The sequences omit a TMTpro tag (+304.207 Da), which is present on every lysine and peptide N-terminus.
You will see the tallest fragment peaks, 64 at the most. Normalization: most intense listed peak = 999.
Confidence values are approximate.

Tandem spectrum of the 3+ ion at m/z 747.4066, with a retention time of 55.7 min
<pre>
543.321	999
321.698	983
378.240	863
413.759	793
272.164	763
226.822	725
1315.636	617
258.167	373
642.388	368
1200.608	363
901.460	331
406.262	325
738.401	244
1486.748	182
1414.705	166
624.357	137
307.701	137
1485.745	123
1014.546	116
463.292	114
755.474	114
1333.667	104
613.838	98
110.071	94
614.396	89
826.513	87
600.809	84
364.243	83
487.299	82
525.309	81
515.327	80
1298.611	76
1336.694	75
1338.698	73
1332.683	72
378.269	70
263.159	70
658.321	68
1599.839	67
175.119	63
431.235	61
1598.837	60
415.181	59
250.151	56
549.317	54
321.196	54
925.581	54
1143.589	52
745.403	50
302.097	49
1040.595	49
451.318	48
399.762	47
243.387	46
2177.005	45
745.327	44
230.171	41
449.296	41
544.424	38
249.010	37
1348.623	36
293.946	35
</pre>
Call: THVLAVN(deam)GEIYNHQALR
ID confidence: 99%
Chemical formula: C93[13C]7H159N27[15N]2O29 | Calculated mass: 2239.2034 Da | Precursor error: -2.4 ppm | Matched intensity: 80% | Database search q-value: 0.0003 | Measured neutral mass: 2239.198 Da | Order not shown by the fragments: Q14-L16
Peak assignments: y1 at 175.119; y4 at 487.299; y5 at 624.357; y6 at 738.401; y7 at 901.460; y8 at 1014.546; y9 at 1143.589; y10 at 1200.608; y10²⁺ at 600.809; y11 at 1315.636; y11²⁺ at 658.321; y12 at 1414.705; y13 at 1485.745; y14 at 1598.837; b1 at 406.262; b2 at 543.321; b2²⁺ at 272.164; b3 at 642.388; b3²⁺ at 321.698; b4 at 755.474; b4²⁺ at 378.240; b5 at 826.513; b5²⁺ at 413.759; b6 at 925.581; b6²⁺ at 463.292; b7 at 1040.595; b8²⁺ at 549.317; b9²⁺ at 613.838; y11-NH3 at 1298.611; b2-H2O at 525.309; b2-H2O²⁺ at 263.159; b12-NH3 at 1599.839; a1 at 378.269; a2 at 515.327; a3 at 614.396; int N(deam)GE at 302.097; int N(deam)GEI at 415.181; H immonium at 110.071; y13 M+1 at 1486.748

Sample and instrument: The digesting enzyme was trypsin. The mass spectrometer used for acquisition was Orbitrap Fusion Lumos.